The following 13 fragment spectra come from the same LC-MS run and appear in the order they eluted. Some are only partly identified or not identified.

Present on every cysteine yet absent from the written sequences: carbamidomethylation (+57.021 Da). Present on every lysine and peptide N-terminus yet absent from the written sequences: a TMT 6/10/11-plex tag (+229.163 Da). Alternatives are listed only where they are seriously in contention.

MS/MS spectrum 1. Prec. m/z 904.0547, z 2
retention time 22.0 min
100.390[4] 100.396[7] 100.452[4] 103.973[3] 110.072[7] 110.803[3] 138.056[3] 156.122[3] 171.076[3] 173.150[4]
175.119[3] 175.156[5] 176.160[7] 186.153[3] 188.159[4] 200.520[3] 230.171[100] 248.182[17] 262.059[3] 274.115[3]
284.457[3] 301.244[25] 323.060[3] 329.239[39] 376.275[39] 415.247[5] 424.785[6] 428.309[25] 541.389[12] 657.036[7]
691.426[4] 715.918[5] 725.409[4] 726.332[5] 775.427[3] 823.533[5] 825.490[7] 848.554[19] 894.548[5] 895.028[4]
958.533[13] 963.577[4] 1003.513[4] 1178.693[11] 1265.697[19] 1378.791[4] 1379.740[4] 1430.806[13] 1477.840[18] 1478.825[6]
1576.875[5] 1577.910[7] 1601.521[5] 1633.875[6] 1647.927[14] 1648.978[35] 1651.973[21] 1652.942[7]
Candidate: VVLSSQDKDK as its M+1 isotope - 99%
Calculated mass: 1805.0867 Da
Matched intensity: 59%
Identified fragments: whole tag 230.171; a1+ 301.244; b1+ 329.239; y1+ 376.275; b2+ 428.309; b3+ 541.389; b9++ 715.918; b6-H2O+ 825.490; y3+ 848.554; parent-H2O++ 894.548; parent-NH3++ 895.028; b7+ 958.533; y4+ 963.577; y6+ 1178.693; y7+ 1265.697; y8+ 1378.791; b9+ 1430.806; y9+ 1477.840

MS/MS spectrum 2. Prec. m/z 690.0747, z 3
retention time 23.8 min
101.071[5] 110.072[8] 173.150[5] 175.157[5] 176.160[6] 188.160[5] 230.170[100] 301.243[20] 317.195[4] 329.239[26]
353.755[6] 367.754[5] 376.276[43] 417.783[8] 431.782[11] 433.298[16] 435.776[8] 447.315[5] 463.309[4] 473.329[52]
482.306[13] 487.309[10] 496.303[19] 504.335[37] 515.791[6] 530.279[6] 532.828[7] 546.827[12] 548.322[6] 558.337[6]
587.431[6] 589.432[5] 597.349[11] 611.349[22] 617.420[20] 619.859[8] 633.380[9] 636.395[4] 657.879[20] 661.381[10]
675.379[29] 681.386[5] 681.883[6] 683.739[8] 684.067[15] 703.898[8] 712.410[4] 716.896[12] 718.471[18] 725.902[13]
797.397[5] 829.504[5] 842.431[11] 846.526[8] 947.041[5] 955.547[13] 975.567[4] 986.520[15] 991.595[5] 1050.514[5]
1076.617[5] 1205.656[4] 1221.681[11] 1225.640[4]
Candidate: KFQETEQTIQK as its M+1 isotope - 99%
Calculated mass: 2066.1980 Da
Matched intensity: 53%
Identified fragments: immonium Q 101.071; whole tag 230.170; b2++ 367.754; y1+ 376.276; b3++ 431.782; y2-NH3+ 487.309; b4++ 496.303; y2+ 504.335; b5++ 546.827; b1+ 587.431; b6++ 611.349; y3+ 617.420; b7++ 675.379; parent-H2O+++ 683.739; parent-NH3+++ 684.067; b8-H2O++ 716.896; y4+ 718.471; b8++ 725.902; y5-NH3+ 829.504; y5+ 846.526; y6+ 975.567; b4+ 991.595; y7+ 1076.617; y8+ 1205.656; b6+ 1221.681

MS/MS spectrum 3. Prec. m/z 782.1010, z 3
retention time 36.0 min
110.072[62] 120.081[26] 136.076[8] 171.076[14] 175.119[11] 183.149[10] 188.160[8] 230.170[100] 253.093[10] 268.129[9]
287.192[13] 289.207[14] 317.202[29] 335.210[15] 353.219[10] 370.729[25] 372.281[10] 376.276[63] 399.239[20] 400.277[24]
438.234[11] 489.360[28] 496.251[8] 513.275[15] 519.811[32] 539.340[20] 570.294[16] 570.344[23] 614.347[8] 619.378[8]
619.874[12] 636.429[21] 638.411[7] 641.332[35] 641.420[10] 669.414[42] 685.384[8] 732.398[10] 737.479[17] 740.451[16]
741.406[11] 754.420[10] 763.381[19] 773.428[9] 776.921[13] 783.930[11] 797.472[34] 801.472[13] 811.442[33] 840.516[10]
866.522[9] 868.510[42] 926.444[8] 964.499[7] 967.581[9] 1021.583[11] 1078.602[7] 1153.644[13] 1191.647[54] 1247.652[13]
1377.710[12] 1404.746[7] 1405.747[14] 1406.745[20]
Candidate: GLP[Oxidation]GVAGAVGEP[Oxidation]GPLGIAGPP[Oxidation]GAR - 70%; none of these - 30%
Identified fragments: y1+ 175.119; whole tag 230.170; int P[Oxidation]GP 268.129; b1+ 287.192; a2+ 372.281; b2+ 400.277; int P[Oxidation]GPLG 438.234; y5-NH3+ 496.251; y5+ 513.275; y6+ 570.294; b4+ 570.344; y7+ 641.332; a5+ 641.420; b5+ 669.414; b6+ 740.451; y8+ 754.420; b7+ 797.472; y9+ 811.442; a8+ 840.516; b8+ 868.510; y22-NH3++ 964.499; b9+ 967.581; y11+ 1021.583; y12+ 1078.602; b11+ 1153.644; y13+ 1191.647; y15+ 1377.710

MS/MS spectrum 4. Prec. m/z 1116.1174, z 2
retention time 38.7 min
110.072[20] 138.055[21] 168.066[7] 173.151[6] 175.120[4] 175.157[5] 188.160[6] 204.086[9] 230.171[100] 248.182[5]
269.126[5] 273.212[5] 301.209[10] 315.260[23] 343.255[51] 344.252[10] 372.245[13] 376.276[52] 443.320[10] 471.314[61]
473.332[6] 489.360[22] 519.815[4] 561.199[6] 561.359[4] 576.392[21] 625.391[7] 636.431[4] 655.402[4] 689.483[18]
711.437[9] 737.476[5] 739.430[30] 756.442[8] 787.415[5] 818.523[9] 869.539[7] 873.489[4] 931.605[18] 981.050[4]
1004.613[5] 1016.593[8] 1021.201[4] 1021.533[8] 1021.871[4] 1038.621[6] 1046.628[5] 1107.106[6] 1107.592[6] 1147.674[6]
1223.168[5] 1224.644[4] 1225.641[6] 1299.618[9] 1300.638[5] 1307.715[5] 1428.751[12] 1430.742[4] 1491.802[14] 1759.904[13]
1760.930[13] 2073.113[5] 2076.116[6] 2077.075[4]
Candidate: IQPGNPSCTDLELSLK as its M+1 isotope - 99%
Calculated mass: 2229.2081 Da
Matched intensity: 64%
Identified fragments: whole tag 230.171; int PGN 269.126; a1+ 315.260; b1+ 343.255; y1+ 376.276; a2+ 443.320; b2+ 471.314; y2+ 489.360; int PSCTD 561.199; y3+ 576.392; b4+ 625.391; y4+ 689.483; a5+ 711.437; b5+ 739.430; y5+ 818.523; y6+ 931.605; y7+ 1046.628; parent-NH3++ 1107.106; y8+ 1147.674; b10+ 1299.618; y9+ 1307.715; y11+ 1491.802; y14+ 1759.904

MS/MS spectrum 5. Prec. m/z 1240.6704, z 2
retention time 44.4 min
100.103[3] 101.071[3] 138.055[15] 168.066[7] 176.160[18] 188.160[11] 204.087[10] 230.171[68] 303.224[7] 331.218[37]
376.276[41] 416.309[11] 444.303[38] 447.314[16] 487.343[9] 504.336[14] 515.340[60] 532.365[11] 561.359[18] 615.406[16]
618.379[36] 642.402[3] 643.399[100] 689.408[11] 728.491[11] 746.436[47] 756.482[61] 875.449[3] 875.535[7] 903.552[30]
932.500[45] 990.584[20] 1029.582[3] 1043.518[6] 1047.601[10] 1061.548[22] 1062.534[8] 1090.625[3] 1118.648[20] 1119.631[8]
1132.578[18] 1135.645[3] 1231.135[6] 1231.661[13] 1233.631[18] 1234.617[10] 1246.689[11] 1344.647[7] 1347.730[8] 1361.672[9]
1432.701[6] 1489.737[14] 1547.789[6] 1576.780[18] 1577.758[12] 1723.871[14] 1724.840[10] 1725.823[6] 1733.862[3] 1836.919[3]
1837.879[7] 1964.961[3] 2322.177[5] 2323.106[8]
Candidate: TLAQLFSGAQTAEGEGAGGGAK as its M+1 isotope - 99%
Calculated mass: 2478.3120 Da
Matched intensity: 83%
Identified fragments: immonium Q 101.071; whole tag 230.171; a1+ 303.224; b1+ 331.218; y1+ 376.276; a2+ 416.309; b2+ 444.303; y2+ 447.314; a3+ 487.343; y3+ 504.336; b3+ 515.340; y4+ 561.359; a4+ 615.406; y5+ 618.379; b4+ 643.399; y6+ 689.408; a5+ 728.491; y7+ 746.436; b5+ 756.482; b6+ 903.552; y9+ 932.500; b7+ 990.584; b8-H2O+ 1029.582; y10-H2O+ 1043.518; b8+ 1047.601; y10+ 1061.548; b9+ 1118.648; y11+ 1132.578; parent-NH3++ 1231.661; y12+ 1233.631; b10+ 1246.689; y13-NH3+ 1344.647; b11+ 1347.730; y13+ 1361.672; y15+ 1489.737; y16+ 1576.780; y17+ 1723.871; y18+ 1836.919; y19+ 1964.961

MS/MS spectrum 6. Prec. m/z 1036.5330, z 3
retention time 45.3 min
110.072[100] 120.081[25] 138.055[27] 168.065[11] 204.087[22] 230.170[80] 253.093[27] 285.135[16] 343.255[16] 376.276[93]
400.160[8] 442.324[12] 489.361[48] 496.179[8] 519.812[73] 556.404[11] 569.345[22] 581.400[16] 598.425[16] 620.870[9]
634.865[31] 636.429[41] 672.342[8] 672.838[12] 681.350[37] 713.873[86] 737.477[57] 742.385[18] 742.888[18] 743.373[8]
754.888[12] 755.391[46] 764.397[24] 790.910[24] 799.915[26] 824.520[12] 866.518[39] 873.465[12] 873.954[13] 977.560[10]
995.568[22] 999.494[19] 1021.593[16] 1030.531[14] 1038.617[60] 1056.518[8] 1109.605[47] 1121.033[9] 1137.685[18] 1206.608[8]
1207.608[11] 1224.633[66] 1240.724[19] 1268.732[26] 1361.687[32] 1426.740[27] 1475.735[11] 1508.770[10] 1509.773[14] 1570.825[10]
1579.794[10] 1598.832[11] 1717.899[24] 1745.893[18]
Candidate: unidentified

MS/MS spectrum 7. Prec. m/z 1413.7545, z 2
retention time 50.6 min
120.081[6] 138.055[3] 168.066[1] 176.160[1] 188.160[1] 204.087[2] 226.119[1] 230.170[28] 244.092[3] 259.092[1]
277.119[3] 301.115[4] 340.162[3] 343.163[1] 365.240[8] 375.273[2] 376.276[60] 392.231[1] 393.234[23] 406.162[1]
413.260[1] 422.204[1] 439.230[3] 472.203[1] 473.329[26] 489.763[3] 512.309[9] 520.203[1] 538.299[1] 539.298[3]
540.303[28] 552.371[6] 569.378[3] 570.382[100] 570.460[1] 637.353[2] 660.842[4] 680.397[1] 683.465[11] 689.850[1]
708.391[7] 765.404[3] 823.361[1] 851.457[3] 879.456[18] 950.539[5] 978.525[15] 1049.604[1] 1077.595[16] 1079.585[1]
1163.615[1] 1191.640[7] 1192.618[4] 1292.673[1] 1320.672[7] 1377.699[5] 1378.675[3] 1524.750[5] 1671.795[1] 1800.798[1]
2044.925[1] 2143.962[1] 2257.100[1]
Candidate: YFPAGNVVNEGFFEENVLPPK as its M+1 isotope - 65%; YFPAGNVVNEGFFEEN[Deamidated]VLPPK - 35%
The 1 Da shift has two readings: isotope or deamidation.
Identified fragments, taking the likeliest candidate: immonium F 120.081; int PAG 226.119; whole tag 230.170; int NE 244.092; int EE 259.092; int FE 277.119; int NEG 301.115; int PAGN 340.162; int VNE 343.163; a1+ 365.240; y1+ 376.276; b1+ 393.234; int FEE 406.162; int PAGNV 439.230; int EENV 472.203; y2+ 473.329; a2+ 512.309; int FEEN 520.203; int PAGNVV 538.299; int PAGNVV isotope 539.298; b2+ 540.303; y3-H2O+ 552.371; y3+ 570.382; b3+ 637.353; a4+ 680.397; y4+ 683.465; b4+ 708.391; a6+ 851.457; b6+ 879.456; b7+ 978.525; a8+ 1049.604; b8+ 1077.595; b9+ 1191.640; b10+ 1320.672; b11+ 1377.699

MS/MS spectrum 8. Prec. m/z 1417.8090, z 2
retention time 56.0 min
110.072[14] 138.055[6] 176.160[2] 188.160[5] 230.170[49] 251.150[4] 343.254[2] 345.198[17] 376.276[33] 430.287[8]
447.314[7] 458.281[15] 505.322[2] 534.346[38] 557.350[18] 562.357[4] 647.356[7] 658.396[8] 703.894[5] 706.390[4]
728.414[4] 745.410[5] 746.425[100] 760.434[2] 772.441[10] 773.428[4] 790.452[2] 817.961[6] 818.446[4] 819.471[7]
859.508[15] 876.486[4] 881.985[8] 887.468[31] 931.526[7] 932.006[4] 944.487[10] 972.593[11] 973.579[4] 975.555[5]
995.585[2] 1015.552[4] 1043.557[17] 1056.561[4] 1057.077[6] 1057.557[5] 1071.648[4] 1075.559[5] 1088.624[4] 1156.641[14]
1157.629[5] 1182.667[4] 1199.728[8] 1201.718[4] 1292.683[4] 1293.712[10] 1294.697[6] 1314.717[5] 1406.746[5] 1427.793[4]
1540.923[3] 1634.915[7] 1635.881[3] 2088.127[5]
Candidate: DIVTNN[Deamidated]GVIHLIDQVLIPDSAK as its M+1 isotope - 85%; DIVTN[Deamidated]NGVIHLIDQVLIPDSAK as its M+1 isotope - 5%
Calculated mass: 2832.6003 Da
Matched intensity: 77%
Identified fragments, taking the likeliest candidate: immonium H 110.072; whole tag 230.170; int IH 251.150; b1+ 345.198; y1+ 376.276; a2+ 430.287; y2+ 447.314; b2+ 458.281; y3+ 534.346; b3+ 557.350; b4+ 658.396; b11++ 703.894; y5-H2O+ 728.414; y5+ 746.425; b12++ 760.434; b5+ 772.441; b13++ 817.961; y6+ 859.508; b14++ 881.985; b6+ 887.468; b15++ 931.526; b7+ 944.487; y7+ 972.593; b8+ 1043.557; y8+ 1071.648; y18++ 1088.624; b9+ 1156.641; y9+ 1199.728; b10+ 1293.712; y12+ 1540.923; b13+ 1634.915

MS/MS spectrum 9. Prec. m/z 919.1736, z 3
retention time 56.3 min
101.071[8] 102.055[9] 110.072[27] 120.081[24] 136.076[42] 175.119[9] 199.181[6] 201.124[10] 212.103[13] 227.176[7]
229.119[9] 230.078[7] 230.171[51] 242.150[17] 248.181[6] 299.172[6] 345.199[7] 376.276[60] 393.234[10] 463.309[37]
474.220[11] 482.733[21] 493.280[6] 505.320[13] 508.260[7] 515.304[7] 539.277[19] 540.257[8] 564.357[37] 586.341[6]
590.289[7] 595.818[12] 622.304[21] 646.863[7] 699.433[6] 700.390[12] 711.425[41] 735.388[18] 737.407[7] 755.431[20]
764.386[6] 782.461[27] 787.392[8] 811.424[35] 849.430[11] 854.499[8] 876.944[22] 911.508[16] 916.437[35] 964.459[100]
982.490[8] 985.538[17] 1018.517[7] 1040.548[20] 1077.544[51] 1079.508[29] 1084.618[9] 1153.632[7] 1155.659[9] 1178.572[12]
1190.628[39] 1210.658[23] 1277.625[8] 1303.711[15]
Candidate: DYNLNDILLQLGIEEAFTSK as its M+1 isotope - 99%
Calculated mass: 2753.4893 Da
Matched intensity: 62%
Identified fragments: immonium Q 101.071; immonium E 102.055; immonium F 120.081; immonium Y 136.076; int IL-CO 199.181; int DI-CO 201.124; int IL 227.176; int DI 229.119; int ND 230.078; whole tag 230.171; int LQ 242.150; int QLG 299.172; b1+ 345.199; y1+ 376.276; y2+ 463.309; b2+ 508.260; y3+ 564.357; b3+ 622.304; y4+ 711.425; b4+ 735.388; y5+ 782.461; b5+ 849.430; y6+ 911.508; b6+ 964.459; y7+ 1040.548; b7+ 1077.544; y8+ 1153.632; b8+ 1190.628; y9+ 1210.658; b9+ 1303.711

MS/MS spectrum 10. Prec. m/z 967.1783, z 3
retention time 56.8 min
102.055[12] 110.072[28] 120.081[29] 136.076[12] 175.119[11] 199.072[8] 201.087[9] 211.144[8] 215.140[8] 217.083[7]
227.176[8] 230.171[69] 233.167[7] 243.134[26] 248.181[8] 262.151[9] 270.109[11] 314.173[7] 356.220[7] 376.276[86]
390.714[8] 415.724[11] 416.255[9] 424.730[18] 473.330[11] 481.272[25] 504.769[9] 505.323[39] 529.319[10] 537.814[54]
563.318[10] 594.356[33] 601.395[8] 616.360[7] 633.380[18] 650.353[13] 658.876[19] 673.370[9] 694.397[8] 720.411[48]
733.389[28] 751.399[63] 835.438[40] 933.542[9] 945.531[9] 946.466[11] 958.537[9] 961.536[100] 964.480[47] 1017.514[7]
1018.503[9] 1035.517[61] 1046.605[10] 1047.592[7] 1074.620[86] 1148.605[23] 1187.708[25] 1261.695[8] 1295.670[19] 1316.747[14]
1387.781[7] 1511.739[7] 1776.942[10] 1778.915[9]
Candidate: WFSTPLLLEASEFLAEDSQEK as its M+1 isotope - 99%
Calculated mass: 2897.5104 Da
Matched intensity: 71%
Identified fragments: immonium E 102.055; immonium F 120.081; int SE-H2O 199.072; int EA 201.087; int PL 211.144; int LE-CO 215.140; int SE 217.083; int LL 227.176; whole tag 230.171; int LE 243.134; int LEA 314.173; int LLE 356.220; y1+ 376.276; y2+ 505.323; b2+ 563.318; y3+ 633.380; b3+ 650.353; y4+ 720.411; b4-H2O+ 733.389; b4+ 751.399; y5+ 835.438; a6+ 933.542; y6-H2O+ 946.466; b6+ 961.536; y6+ 964.480; y7-H2O+ 1017.514; y7+ 1035.517; b7+ 1074.620; y8+ 1148.605; b8+ 1187.708; y9+ 1295.670; b9+ 1316.747; b10+ 1387.781; y11+ 1511.739

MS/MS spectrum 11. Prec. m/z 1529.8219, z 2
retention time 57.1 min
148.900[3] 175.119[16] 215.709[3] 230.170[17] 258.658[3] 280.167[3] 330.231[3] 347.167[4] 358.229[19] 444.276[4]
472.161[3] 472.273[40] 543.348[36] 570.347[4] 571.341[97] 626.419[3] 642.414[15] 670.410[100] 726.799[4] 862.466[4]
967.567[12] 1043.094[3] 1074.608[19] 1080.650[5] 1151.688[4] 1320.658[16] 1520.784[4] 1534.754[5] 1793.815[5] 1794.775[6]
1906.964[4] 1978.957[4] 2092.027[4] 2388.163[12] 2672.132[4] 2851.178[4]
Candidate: QNVVPTVLALGSDVDMDVLTTLSLGDR as its M+1 isotope - 99%
Calculated mass: 3056.6267 Da
Matched intensity: 86%
Identified fragments: y1+ 175.119; whole tag 230.170; a1+ 330.231; y3+ 347.167; b1+ 358.229; a2+ 444.276; b2+ 472.273; a3+ 543.348; b3+ 571.341; a4+ 642.414; b4+ 670.410; y8+ 862.466; b7+ 967.567; y10+ 1074.608; b8+ 1080.650; b9+ 1151.688; y12+ 1320.658; parent-NH3++ 1520.784; y14+ 1534.754; y18+ 1906.964

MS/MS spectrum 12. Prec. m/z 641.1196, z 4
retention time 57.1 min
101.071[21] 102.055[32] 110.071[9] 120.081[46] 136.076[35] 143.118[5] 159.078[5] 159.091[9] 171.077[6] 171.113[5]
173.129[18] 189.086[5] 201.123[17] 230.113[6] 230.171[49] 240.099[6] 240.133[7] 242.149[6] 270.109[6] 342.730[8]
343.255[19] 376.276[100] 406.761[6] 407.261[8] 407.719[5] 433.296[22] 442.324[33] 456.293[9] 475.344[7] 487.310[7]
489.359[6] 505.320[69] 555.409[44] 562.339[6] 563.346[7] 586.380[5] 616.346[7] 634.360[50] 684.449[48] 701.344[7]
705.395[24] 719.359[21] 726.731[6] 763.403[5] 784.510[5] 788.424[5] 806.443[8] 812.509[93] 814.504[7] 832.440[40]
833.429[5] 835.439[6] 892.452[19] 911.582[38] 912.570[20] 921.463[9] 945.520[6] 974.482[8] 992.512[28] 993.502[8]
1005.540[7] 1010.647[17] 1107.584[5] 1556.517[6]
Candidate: LVLEQVVTSIASVADTAEEK as its M+1 isotope - 99%
Calculated mass: 2559.4413 Da
Matched intensity: 65%
Identified fragments: immonium Q 101.071; immonium E 102.055; int VA-CO 143.118; int AS 159.078; int TS-H2O 171.077; int VA 171.113; int VT-CO 173.129; int TS 189.086; int VT 201.123; whole tag 230.171; b1+ 343.255; y1+ 376.276; b2+ 442.324; y2-H2O+ 487.310; y2+ 505.320; b3+ 555.409; y3-H2O+ 616.346; y3+ 634.360; b4+ 684.449; y4+ 705.395; a5+ 784.510; y5+ 806.443; b5+ 812.509; b6+ 911.582; y6+ 921.463; y7+ 992.512; b7+ 1010.647

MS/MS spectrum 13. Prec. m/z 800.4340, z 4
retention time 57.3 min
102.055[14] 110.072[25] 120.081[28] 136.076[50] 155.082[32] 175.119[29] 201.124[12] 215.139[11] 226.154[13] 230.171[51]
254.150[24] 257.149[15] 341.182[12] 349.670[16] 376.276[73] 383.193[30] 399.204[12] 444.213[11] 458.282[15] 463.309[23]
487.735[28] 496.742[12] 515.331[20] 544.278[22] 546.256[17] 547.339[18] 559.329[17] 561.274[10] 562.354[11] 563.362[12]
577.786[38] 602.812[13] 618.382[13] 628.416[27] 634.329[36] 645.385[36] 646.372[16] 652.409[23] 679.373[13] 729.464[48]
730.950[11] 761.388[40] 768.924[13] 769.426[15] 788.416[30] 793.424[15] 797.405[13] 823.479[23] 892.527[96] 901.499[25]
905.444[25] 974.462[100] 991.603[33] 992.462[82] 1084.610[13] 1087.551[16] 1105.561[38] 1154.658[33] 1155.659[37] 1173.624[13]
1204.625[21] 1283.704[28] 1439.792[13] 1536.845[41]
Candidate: EVTSDSGSIVVSGLTPGVEYVYTIQVLR as its M+1 isotope - 99%
Calculated mass: 3196.7070 Da
Matched intensity: 56%
Identified fragments: immonium E 102.055; immonium Y 136.076; int PG 155.082; y1+ 175.119; int VT 201.124; int LT 215.139; whole tag 230.171; int PGV 254.150; int PGVE 383.193; b2+ 458.282; y4+ 515.331; int PGVEY 546.256; b3+ 559.329; y5+ 628.416; y6+ 729.464; b5+ 761.388; y13++ 768.924; y13++ isotope 769.426; y7+ 892.527; b7+ 905.444; b8-H2O+ 974.462; y8+ 991.603; b9-H2O+ 1087.551; b9+ 1105.561; y9+ 1154.658; y9+ isotope 1155.659; b10+ 1204.625; y10+ 1283.704; y12+ 1439.792; y13+ 1536.845

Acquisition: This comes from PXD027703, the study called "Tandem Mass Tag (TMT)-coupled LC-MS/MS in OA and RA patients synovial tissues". Sample from Homo sapiens. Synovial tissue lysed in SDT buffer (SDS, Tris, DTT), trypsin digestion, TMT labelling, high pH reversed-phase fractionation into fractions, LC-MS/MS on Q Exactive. The sample: run type: fraction series; material: synovial tissue; mixed groups: rheumatoid arthritis pools and osteoarthritis pools; extract: high pH reversed-phase peptide fraction. The digestion used trypsin. Acquisition: HCD on Q Exactive.